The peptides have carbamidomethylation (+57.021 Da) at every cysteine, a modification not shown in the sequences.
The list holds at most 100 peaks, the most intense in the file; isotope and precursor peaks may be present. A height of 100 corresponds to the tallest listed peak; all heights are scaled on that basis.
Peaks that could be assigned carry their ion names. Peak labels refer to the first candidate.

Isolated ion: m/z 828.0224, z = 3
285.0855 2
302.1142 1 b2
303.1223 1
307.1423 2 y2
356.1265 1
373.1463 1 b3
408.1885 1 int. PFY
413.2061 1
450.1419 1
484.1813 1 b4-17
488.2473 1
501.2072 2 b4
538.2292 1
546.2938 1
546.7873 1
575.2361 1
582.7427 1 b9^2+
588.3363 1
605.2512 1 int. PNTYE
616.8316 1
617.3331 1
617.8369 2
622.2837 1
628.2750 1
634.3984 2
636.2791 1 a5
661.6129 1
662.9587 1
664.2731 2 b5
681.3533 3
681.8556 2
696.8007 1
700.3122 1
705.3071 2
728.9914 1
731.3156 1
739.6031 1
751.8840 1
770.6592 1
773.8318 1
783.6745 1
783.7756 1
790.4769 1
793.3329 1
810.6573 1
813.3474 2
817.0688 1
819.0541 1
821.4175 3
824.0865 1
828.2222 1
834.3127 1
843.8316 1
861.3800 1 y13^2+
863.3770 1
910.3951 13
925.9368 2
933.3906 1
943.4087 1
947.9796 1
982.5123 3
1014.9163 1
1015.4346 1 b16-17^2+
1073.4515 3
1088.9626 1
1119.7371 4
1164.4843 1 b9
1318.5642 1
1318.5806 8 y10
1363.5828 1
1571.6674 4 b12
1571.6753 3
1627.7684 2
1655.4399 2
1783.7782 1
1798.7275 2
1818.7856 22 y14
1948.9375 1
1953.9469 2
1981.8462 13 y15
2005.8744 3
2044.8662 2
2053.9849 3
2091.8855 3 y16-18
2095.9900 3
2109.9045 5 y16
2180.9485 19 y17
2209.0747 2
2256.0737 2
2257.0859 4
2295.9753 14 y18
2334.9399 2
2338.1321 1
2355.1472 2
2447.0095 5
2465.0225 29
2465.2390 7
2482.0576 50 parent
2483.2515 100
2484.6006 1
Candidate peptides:
#1 WDAQYPHEHPFYPNTYECK: 0.90
Mods: only the fixed ones | Molecular formula: C115H148N28O33S | Calculated monoisotopic mass: 2481.0484 Da | Bonds covered: 9 of 18 | Precursor neutral mass: 2481.045 Da | Order taken from the database: H7-H9, P10-Y12, P13-E17, C18-K19

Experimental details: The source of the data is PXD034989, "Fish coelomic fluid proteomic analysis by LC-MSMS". Peptides were generated by digestion with trypsin. The spectra were recorded on timsTOF Pro.